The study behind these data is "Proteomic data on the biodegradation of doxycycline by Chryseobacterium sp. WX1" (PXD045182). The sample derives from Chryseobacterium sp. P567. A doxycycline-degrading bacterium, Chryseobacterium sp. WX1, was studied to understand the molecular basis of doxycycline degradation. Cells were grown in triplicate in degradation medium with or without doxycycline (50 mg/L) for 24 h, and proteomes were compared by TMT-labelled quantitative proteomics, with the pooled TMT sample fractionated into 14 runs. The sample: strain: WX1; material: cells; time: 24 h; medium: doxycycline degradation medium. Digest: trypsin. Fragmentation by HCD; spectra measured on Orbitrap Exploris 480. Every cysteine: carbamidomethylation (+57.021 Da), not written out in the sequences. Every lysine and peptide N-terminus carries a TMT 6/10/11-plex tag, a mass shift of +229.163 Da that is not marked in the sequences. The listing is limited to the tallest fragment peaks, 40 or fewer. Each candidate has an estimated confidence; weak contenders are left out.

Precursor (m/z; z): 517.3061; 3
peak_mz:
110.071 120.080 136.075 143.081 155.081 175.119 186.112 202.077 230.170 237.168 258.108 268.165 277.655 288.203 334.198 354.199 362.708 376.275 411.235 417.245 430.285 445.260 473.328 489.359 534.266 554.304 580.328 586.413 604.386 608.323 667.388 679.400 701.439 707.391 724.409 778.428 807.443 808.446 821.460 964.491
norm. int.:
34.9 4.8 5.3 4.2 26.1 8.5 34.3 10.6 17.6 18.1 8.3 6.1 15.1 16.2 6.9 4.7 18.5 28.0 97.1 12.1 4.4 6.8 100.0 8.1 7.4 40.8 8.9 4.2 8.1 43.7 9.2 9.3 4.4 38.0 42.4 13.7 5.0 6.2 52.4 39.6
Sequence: TGGYVAADIPK
Assignment confidence: very high, 99%
Mods: only the fixed ones; Formula: C65[13C]8H118N14[15N]2O20; Calculated mass: 1548.8917 Da; Error: +3.0 ppm; Share of listed intensity explained: 42%; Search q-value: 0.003; Neutral mass: 1548.896 Da
Peak annotations:
- 136.075: imm. Y
- 230.170: cleaved tag
- 237.168: y_2^2+
- 258.108: int AAD
- 376.275: y_1
- 445.260: b_3
- 473.328: y_2
- 580.328: a_4
- 586.413: y_3
- 608.323: b_4
- 679.400: a_5
- 701.439: y_4
- 707.391: b_5
- 778.428: b_6
- 964.491: b_8